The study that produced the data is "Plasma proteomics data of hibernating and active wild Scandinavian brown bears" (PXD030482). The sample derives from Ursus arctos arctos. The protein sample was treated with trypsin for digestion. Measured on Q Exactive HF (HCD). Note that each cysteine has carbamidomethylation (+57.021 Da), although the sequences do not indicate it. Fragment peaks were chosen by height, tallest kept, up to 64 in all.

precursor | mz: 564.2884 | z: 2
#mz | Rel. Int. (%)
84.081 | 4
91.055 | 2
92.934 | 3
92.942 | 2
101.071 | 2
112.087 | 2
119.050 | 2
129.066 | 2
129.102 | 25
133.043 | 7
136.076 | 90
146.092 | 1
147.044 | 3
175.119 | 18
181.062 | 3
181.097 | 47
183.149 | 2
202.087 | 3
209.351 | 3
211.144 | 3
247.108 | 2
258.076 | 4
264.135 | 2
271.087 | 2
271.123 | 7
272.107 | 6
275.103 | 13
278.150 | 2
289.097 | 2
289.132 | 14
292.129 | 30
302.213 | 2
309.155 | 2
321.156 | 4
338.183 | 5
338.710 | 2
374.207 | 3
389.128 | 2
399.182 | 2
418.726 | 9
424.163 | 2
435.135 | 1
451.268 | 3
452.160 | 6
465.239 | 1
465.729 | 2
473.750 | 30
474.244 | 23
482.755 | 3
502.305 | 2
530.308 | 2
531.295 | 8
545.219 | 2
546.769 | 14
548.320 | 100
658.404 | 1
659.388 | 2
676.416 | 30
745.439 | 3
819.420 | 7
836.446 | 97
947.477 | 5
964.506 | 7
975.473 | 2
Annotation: 175.12 y1, 338.18 y2, 451.27 y3, 548.32 y4, 676.42 y5, 338.71 y5^2, 836.45 y6, 418.73 y6^2, 964.51 y7, 482.76 y7^2, 292.13 b2, 452.16 b3, 321.16 y2-17, 530.31 y4-18, 531.30 y4-17, 659.39 y5-17, 819.42 y6-17, 947.48 y7-17, 474.24 y7-17^2, 275.10 b2-17, 435.14 b3-17, 264.14 a2, 424.16 a3, 183.15 int. PL-28, 211.14 int. PL, 289.10 int. QC, 289.13 int. CK, 374.21 int. PLY, 502.31 int. KPLY, 84.08 Imm-K-17, 101.07 Imm-Q, 112.09 Imm-R-17, 133.04 Imm-C(cam), 136.08 Imm-Y
Sequence: YQCKPLYR (very strong, 99%)
Theoretical neutral mass: 1126.5593 Da; Precursor mass error: +2.6 ppm; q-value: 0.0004; Observed mass: 1126.562 Da